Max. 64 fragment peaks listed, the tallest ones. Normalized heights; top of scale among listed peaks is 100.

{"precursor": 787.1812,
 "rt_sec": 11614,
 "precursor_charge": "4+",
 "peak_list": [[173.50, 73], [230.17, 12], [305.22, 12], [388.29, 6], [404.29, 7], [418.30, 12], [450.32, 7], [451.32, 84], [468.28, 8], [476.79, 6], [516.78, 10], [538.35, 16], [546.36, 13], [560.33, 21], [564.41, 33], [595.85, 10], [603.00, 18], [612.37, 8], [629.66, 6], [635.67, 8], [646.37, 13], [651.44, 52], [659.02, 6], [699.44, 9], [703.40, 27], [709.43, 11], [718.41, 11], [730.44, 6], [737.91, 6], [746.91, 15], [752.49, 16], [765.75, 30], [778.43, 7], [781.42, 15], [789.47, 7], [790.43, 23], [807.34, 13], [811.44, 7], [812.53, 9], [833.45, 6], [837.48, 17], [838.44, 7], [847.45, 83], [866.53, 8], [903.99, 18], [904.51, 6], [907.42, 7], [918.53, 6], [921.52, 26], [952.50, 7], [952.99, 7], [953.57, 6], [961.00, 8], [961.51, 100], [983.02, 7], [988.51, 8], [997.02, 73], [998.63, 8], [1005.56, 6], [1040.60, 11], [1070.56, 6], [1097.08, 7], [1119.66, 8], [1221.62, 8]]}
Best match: [TMTpro]-VLFRPSDATNSSNLDALSSNTSLK[TMTpro], probability 99%
PTMs: a TMTpro tag on the N-terminus and a TMTpro tag on K24
Chemical formula: C123[13C]14H227N33[15N]4O46
Matched intensity: 62%
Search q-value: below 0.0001
Protein: ER membrane protein complex subunit 5 (Mmgt1, Q8K273)
Location: 99-122
Order taken from the database: L2-D7
Peak labels: 451.32 [y1] | 564.41 [y2] | 651.44 [y3] | 752.49 [y4] | 866.53 [y5] | 953.57 [y6] | 1040.60 [y7] | 404.29 [b1] | 1119.66 [b7] | 560.33 [b7++] | 595.85 [b8++] | 646.37 [b9++] | 703.40 [b10++] | 746.91 [b11++] | 790.43 [b12++] | 847.45 [b13++] | 903.99 [b14++] | 961.51 [b15++] | 997.02 [b16++] | 1097.08 [b18++] | 468.28 [y6-H2O++] | 718.41 [y11-NH3++] | 737.91 [b11-H2O++] | 781.42 [b12-H2O++] | 952.50 [b15-H2O++] | 952.99 [b15-NH3++] | 988.51 [b16-NH3++] | 305.22 [whole tag]

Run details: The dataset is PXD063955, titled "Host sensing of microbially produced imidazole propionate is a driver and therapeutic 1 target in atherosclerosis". Sampled organism(s): Mus musculus. Protein digestion was performed with trypsin. Precursors were fragmented using HCD; instrument: Orbitrap Fusion.